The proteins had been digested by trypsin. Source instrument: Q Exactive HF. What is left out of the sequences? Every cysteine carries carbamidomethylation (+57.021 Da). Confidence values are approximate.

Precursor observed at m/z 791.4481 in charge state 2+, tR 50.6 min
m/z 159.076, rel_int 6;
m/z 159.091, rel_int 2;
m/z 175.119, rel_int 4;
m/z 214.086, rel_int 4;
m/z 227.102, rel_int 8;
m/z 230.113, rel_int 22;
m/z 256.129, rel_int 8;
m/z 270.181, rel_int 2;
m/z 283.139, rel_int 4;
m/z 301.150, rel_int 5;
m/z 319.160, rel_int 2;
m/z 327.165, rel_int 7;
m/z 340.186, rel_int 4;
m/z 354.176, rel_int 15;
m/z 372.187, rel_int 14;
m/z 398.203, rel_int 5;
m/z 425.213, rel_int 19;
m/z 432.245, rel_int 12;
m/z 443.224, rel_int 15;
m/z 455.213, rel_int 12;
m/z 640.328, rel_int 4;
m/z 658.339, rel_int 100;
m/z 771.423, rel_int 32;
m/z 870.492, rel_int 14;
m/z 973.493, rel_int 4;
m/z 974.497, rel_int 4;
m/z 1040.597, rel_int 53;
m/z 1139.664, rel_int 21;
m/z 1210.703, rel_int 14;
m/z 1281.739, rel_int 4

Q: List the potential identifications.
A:
1. TGAAAAVGLVLPELN[Deamidated]GK - fairly high

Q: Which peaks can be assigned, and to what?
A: 159.076 (b2); 227.102 (internal-PE); 230.113 (b3); 270.181 (internal-VGL); 283.139 (b4-H2O); 301.150 (b4); 319.160 (y3); 340.186 (internal-LPE); 354.176 (b5-H2O); 372.187 (b5); 425.213 (b6-H2O); 432.245 (y4); 443.224 (b6); 455.213 (internal-PELN[Deamidated]); 640.328 (y6-H2O); 658.339 (y6); 771.423 (y7); 870.492 (y8); 1040.597 (y10); 1139.664 (y11); 1210.703 (y12); 1281.739 (y13)

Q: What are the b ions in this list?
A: b2, b3, b4, b5 and b6.

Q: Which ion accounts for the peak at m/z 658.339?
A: m/z 658.339 = y6; the last 6 residues (PELNGK), charge 1+.